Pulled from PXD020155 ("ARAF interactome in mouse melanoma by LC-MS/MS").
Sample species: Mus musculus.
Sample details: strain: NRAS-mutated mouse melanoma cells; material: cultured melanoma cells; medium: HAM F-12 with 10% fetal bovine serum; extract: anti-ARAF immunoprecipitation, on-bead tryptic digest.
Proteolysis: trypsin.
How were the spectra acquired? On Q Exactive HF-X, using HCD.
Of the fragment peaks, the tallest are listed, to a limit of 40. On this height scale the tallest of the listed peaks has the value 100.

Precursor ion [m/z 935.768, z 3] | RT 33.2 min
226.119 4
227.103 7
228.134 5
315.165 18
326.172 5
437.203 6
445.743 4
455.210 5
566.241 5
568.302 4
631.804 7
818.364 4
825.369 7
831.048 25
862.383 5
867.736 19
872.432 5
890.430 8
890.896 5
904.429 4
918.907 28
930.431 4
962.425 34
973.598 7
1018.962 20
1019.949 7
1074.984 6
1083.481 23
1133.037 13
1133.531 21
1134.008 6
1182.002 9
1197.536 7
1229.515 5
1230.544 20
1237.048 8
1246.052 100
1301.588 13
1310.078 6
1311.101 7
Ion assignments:
445.743 y8++
631.804 y12++
818.364 y17++
918.907 y20++
962.425 y21++
1018.962 y22++
1083.481 y23++
1197.536 y25++
1246.052 y26++
831.048 y26+++
1310.078 y27++
315.165 b3
1237.048 y26-H2O++
1301.588 y27-NH3++
226.119 QP internal
227.103 PE internal
228.134 VQ internal
326.172 PEV internal
455.210 PEVE internal
Possible sequences: {"SVQPEVELSGGSGSGGDEGADESRGASRK": "90%"}
PTMs: none | Theoretical neutral mass: 2804.2809 Da | Share of listed intensity explained: 65% | Cleavages seen: 10 of 28 | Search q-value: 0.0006 | Species: Mus musculus | Precursor neutral mass: 2804.282 Da